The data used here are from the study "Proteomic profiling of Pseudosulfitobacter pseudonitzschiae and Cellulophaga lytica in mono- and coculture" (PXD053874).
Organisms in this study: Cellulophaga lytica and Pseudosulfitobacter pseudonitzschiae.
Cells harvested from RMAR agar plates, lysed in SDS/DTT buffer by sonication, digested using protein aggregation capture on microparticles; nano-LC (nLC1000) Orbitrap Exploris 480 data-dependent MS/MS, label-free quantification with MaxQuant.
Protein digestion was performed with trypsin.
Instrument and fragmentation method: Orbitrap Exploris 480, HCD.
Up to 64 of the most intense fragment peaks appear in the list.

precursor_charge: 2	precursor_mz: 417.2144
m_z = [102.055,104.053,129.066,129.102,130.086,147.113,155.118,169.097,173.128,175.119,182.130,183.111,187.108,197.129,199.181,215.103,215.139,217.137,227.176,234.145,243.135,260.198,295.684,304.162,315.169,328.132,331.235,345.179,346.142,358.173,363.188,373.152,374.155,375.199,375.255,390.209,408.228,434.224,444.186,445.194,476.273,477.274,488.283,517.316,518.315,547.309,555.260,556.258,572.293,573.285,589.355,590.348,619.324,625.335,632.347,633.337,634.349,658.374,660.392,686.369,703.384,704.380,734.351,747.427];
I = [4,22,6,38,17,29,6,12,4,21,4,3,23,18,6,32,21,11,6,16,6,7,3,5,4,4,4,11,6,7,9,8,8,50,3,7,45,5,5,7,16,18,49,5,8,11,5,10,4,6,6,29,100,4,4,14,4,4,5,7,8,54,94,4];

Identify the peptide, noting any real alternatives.
- VDMIAER [0.99]

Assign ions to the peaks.
102.055 is E immonium; 104.053 is M immonium; 175.119 is y1; 187.108 is a2; 215.103 is b2; 304.162 is y2; 328.132 is b3-H2O; 346.142 is b3; 358.173 is y3-NH3; 375.199 is y3; 488.283 is y4; 619.324 is y5; 734.351 is y6

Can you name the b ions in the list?
b2 and b3.